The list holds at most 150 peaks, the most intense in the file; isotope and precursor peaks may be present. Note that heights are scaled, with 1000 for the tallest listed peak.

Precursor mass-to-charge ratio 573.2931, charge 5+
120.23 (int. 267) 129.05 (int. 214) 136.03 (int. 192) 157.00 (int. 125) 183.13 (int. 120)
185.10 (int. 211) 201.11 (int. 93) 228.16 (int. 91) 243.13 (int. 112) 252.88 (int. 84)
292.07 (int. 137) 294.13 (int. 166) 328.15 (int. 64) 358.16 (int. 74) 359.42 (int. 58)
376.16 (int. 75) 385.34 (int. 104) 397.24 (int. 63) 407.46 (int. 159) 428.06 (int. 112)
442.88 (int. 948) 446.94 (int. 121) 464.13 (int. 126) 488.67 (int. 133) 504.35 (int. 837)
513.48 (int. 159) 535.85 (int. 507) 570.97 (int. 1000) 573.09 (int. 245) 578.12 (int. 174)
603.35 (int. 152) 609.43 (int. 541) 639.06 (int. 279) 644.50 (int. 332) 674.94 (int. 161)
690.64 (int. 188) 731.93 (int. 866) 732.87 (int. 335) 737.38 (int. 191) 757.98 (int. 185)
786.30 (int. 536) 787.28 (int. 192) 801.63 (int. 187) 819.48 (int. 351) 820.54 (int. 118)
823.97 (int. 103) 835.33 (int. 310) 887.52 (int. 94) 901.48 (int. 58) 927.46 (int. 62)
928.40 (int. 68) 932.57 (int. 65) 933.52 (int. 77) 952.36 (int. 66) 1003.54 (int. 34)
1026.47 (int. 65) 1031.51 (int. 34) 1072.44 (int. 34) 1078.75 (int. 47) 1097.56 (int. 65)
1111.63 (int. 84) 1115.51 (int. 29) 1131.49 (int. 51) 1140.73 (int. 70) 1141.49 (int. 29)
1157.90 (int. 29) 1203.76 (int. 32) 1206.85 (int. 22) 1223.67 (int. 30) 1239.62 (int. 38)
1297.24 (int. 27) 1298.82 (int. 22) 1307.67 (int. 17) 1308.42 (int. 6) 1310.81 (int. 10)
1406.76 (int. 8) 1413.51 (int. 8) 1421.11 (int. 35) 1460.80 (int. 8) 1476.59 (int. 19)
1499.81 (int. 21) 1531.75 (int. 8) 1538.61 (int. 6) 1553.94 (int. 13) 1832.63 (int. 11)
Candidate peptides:
- YQHNRDLVNFINMFADTRLELPR (0.99)
Modifications: none; Formula: C127H196N38O36S; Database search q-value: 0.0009; Protein match: E3 ubiquitin-protein ligase HECW1 (Hecw1, Q8K4P8); Taxon: Mus musculus; Residues whose order the peaks leave open: Y1-Q2, H3-L7, M13-F14, T17-E20, L21-R23
Marked peaks: F immonium = 120.23, Y immonium = 136.03, y1-H2O = 157.00, b2 = 292.07, y3 = 385.34, y7²⁺ = 442.88, b7²⁺ = 464.13, y12³⁺ = 488.67, y9²⁺ = 535.85, b9²⁺ = 570.97, y10²⁺ or y5-H2O = 609.43, b10²⁺ = 644.50, y11²⁺ = 674.94, y12²⁺ = 731.93, b12²⁺ = 757.98, a6 = 786.30, b7 = 927.46, b15²⁺ = 932.57, b8 = 1026.47, b17-H2O²⁺ = 1031.51, b9 = 1140.73, b20²⁺ = 1239.62

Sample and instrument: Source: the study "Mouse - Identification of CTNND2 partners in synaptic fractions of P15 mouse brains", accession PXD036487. The biological source of the sample is Mus musculus. The sample: strain: Swiss; material: brain synaptic membrane fraction; time: postnatal day 15. Enzymatic digestion was performed using trypsin. Fragmentation by HCD; spectra measured on Orbitrap Fusion. Fragments were measured at unit resolution, so match them within 0.5 m/z.